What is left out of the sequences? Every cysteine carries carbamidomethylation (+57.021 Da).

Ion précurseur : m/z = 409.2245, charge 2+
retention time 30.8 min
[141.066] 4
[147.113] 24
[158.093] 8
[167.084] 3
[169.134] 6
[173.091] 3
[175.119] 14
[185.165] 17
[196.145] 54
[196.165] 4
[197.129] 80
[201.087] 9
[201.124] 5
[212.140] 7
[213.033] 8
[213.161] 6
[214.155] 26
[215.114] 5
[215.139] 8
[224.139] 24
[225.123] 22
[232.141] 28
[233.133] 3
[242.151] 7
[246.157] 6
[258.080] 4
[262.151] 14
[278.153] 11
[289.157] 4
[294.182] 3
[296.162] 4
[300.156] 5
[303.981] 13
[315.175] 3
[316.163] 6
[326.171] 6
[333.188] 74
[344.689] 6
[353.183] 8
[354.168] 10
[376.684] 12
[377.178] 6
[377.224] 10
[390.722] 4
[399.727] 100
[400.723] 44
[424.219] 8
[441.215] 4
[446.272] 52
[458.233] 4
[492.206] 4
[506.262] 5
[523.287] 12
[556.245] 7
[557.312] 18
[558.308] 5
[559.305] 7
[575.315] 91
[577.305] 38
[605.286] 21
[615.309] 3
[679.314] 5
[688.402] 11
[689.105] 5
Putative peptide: LEELTGR
Assignment confidence: 35%
Could also be: IEELTGR, probability 35%; ELELTGR, probability 30%
Measured neutral mass: 816.434 Da
Assigned peaks under the best match: 575.315 (y5) | 333.188 (y3) | 446.272 (y4) | 232.141 (y2) | 225.123 (b2-H2O) | 175.119 (y1) | 354.168 (b3-H2O) | 158.093 (y1-NH3) | 215.139 (a2) | 316.163 (y3-NH3) | 215.114 (y2-NH3) | 315.175 (y3-H2O)

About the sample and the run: Sample species: Danio rerio. Conditions of this sample: material: photoreceptor outer segments (retina); genotype: bbs1 knockout; time: adult, 5 months; extract: sucrose gradient enriched outer segments. For digestion, trypsin was used. Setup: Q Exactive HF, HCD.